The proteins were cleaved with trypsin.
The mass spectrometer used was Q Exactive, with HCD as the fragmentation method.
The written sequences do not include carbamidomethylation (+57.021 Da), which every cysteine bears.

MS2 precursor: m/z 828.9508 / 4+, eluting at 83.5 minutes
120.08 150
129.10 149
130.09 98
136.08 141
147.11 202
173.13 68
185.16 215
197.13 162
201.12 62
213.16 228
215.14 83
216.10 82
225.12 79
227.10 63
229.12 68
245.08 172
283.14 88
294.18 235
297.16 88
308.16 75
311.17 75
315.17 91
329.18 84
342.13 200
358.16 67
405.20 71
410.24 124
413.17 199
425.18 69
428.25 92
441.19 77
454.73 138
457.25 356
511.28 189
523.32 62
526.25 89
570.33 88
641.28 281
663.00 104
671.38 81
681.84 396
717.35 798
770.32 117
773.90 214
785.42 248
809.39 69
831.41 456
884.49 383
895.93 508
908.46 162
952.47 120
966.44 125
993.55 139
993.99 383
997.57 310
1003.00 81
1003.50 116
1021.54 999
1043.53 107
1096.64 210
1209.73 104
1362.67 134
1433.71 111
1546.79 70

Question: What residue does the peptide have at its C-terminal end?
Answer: K, lysine.

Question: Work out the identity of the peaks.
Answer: b9 1021.54, b13^2+ 717.35, b16^2+ 895.93, b15^2+ 831.41, b12^2+ 681.84, b18-H2O^2+ 993.99, y7 884.49, y3 457.25, y8 997.57, int(PEDAID) 641.28, y6 785.42, y2 294.18, int(VL) 213.16, int(VL-CO) 185.16, b14^2+ 773.90, y9 1096.64, y1 147.11, int(PED) 342.13, int(PEDA) 413.17, b9^2+ 511.28, int(ED) 245.08, int(LT-H2O) 197.13, b8 908.46, immonium F 120.08, y1-H2O 129.10, immonium Y 136.08, a9 993.55, b8^2+ 454.73, b12 1362.67, b17^2+ 952.47, b18^2+ iso1 1003.50, b13 1433.71, b19-H2O^2+ 1043.53, y10 1209.73, y1-NH3 130.09, int(LVNT) 428.25, int(VNT) 315.17, int(PEDAI) 526.25, y4 570.33, int(VNT-H2O) 297.16, int(NTI) 329.18, int(LT) 215.14, int(NT) 216.10, b18^2+ 1003.00, y5 671.38, int(NTI-H2O) 311.17, b7^2+ 405.20, b14 1546.79, b4 425.18, b7 809.39, int(TV-CO) 173.13, int(ID) 229.12, int(IDE) 358.16, int(PE) 227.10, int(TV) 201.12

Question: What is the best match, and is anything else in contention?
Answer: TEGHIRDVLPEDAIDELTVLVLVNTIYFK
Probability correct: 99%

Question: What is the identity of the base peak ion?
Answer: The peak at m/z 1021.54 comes from b9, that is, the first 9 residues (TEGHIRDVL), charge 1+.

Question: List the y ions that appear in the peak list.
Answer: y1, y2, y3, y4, y5, y6, y7, y8, y9 and y10.